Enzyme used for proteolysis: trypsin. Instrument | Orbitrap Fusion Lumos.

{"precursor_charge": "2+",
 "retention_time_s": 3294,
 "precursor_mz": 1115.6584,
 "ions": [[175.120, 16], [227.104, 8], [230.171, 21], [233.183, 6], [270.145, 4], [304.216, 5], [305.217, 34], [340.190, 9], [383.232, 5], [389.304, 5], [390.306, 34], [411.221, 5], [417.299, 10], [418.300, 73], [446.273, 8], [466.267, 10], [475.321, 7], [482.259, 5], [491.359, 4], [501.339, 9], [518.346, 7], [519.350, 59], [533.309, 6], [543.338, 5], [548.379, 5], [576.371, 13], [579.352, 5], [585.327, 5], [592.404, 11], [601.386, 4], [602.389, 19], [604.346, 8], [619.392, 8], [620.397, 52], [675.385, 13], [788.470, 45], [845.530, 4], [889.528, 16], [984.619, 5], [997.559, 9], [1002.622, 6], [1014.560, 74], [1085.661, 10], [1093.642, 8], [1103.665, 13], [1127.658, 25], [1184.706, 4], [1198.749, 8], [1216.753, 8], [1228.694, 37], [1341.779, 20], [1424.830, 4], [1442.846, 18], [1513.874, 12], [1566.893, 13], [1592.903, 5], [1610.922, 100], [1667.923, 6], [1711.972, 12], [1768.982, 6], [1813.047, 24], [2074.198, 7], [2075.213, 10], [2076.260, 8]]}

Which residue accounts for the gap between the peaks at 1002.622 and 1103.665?
Taking the difference yields 101.043, in agreement with threonine (T), residue mass 101.048.

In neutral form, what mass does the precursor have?
Multiplying (m/z − 1.00728) by 2 gives a neutral mass of 2229.302 Da.

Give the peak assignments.
175.12 (y1 +R); 446.27 (y4 +GLT); 533.31 (y5 +S); 604.35 (y6 +A); 675.39 (y7 +A); 1014.56 (y10 +PEI); 1127.66 (y11 +L); 1228.69 (y12 +T); 1341.78 (y13 +L); 1513.87 (y15 +AT); 1610.92 (y16 +P); 1711.97 (y17 +T); 418.30 (b1 +[TMTpro]-L); 519.35 (b2 +T); 620.40 (b3 +T); 889.53 (b6 +PAT); 1002.62 (b7 +L); 1103.67 (b8 +T); 1216.75 (b9 +L); 1442.85 (b11 +PE); 1592.90 (y16-H2O); 501.34 (b2-H2O); 602.39 (b3-H2O); 984.62 (b7-H2O); 1085.66 (b8-H2O); 1198.75 (b9-H2O); 1424.83 (b11-H2O); 390.31 (a1); 491.36 (a2); 592.40 (a3); 227.10 (int PE); 270.15 (int TPA); 340.19 (int LPE); 383.23 (int PATL); 482.26 (int PEIAA); 305.22 (cleaved tag)

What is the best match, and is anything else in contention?
[TMTpro]-LTTPATLTLPEIAASGLTR - 99%